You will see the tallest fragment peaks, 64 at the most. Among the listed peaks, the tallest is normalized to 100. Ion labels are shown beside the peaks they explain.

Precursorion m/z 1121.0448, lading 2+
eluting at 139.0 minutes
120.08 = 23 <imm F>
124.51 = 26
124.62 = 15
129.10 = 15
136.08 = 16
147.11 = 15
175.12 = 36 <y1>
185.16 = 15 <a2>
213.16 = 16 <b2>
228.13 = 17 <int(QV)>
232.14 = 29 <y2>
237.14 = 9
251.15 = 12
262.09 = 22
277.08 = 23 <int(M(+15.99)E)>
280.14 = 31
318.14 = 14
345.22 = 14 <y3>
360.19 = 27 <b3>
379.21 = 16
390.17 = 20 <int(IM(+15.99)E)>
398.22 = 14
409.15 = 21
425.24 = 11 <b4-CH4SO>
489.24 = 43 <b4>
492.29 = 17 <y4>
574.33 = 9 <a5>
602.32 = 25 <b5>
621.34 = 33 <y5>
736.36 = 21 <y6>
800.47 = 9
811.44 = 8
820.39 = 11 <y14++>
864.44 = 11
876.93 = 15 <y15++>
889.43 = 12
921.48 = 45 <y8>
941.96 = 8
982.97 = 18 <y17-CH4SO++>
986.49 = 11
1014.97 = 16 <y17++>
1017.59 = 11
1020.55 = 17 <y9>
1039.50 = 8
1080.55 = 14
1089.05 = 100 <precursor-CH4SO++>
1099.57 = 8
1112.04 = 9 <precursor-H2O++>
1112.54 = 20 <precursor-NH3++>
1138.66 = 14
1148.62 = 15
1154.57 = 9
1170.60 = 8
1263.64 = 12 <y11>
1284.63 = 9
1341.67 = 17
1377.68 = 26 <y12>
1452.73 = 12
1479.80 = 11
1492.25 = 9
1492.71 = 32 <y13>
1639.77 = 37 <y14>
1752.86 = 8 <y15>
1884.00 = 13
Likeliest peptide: VIM(+15.99)ELFDNDQVGKDEFLGR (firm)
Theoretical neutral mass: 2240.0783 Da
Precursor mass error: -1.5 ppm
Bonds covered: 15 of 18
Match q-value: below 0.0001
Source protein: Myoferlin (MYOF, Q9NZM1)
Measured neutral mass: 2240.075 Da
Order not fixed by the main ion series: V1-I2, D9-Q10, G12-K13

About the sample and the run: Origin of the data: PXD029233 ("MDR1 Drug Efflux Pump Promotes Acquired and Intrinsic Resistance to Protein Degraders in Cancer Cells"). Species sampled: Homo sapiens. Conditions of this sample: strain: SUM159; material: cancer cells; resistance: MZ1-resistant; extract: total proteome. Proteolysis: trypsin. Note that fragmentation was by HCD.